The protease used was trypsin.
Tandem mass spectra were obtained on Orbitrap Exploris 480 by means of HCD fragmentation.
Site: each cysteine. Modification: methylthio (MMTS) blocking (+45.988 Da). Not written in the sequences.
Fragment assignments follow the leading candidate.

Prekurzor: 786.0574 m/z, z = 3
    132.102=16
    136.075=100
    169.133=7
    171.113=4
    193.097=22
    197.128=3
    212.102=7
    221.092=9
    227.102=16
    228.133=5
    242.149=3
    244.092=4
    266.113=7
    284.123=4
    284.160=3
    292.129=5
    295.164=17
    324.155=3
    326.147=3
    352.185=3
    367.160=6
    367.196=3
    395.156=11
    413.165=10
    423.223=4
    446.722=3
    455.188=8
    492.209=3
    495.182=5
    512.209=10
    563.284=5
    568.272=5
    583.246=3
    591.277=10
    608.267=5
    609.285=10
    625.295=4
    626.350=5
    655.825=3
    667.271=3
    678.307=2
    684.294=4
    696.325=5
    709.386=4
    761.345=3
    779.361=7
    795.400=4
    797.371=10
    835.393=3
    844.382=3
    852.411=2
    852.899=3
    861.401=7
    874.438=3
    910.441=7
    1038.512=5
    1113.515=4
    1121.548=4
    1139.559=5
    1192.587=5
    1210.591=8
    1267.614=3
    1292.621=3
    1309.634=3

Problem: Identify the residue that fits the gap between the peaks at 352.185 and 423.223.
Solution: The peaks are 71.038 apart, matching alanine (A) with residue mass 71.037.

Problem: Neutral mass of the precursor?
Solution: Take the m/z, subtract 1.00728, multiply what remains by 3, and you get 2355.150 Da.

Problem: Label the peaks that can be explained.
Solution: y1 +L at 132.102, y2 +Y at 295.164, y3 +G at 352.185, y4 +A at 423.223, b3 +EGP at 284.123, b4 +E at 413.165, b6 +PV at 609.285, b7 +S at 696.325, b8 +T at 797.371, b9 +L at 910.441, b10 +Q at 1038.512, b11 +T at 1139.559, b12 +A at 1210.591, b13 +G at 1267.614, b3-H2O at 266.113, b4-H2O at 395.156, b5-H2O at 492.209, b6-H2O at 591.277, b7-H2O at 678.307, b8-H2O at 779.361, b11-H2O at 1121.548, b12-H2O at 1192.587, internal PV-CO at 169.133, internal VA at 171.113, internal GY-CO at 193.097, internal PV at 197.128, internal PN at 212.102, internal GY at 221.092, internal PE at 227.102, internal VAG at 228.133, internal LQ at 242.149, internal NE at 244.092, internal PVS at 284.160, internal AGY at 292.129, internal PEP at 324.155, internal PNN at 326.147, internal PNNE at 455.188, internal PNNEI at 568.272, internal PVSTLQ at 626.350, immonium Y at 136.075

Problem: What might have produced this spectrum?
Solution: EGPEPVSTLQTAGPNNEIVAGYL
Est. probability: 99%

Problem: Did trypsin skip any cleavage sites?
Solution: None.

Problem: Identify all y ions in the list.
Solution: y1, y2, y3 and y4.